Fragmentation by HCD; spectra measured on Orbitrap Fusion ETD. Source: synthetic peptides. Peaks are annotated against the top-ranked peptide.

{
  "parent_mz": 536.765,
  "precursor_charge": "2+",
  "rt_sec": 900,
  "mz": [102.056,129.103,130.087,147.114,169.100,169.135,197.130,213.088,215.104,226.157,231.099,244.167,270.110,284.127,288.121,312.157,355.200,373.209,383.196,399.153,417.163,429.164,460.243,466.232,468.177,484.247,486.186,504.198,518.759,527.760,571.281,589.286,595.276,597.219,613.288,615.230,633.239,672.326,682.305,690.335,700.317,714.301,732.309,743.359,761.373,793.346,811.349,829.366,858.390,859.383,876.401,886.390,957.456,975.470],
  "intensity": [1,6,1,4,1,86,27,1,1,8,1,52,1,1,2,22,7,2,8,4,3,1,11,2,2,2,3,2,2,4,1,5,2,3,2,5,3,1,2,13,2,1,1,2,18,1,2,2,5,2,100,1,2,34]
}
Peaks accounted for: y(1) +K at 147.114; y(2) +P at 244.167; y(3) +E at 373.209; y(4) +S at 460.243; y(5) +E at 589.286; y(6) +T at 690.335; y(7) +A at 761.373; y(8) +D at 876.401; y(9) +V at 975.470; b(2) +PV at 197.130; b(3) +D at 312.157; b(4) +A at 383.196; b(5) +T at 484.247; b(6) +E at 613.288; b(7) +S at 700.317; b(8) +E at 829.366; y(1)-H2O at 129.103; y(1)-NH3 at 130.087; y(2)-H2O at 226.157; y(3)-H2O at 355.200; y(5)-H2O at 571.281; y(6)-H2O at 672.326; y(7)-H2O at 743.359; y(8)-H2O at 858.390; y(9)-H2O at 957.456; b(5)-H2O at 466.232; b(6)-H2O at 595.276; b(7)-H2O at 682.305; b(8)-H2O at 811.349; a(2) at 169.135; p-H2O++ at 527.760; int TE-H2O at 213.088; int VD at 215.104; int TE at 231.099; int DAT-H2O at 270.110; int DAT at 288.121; int DATE at 417.163; E immonium at 102.056; y(8)-H2O iso1 at 859.383
Suggested sequence: PVDATESEPK - firm, 99%
PTMs: none
Calculated mass: 1071.5084 Da
Matched intensity: 93%
Bonds covered: 9 of 9
Neutral mass: 1071.515 Da
Peptide ends: one end was not made by the enzyme
Residues the ladder does not order: none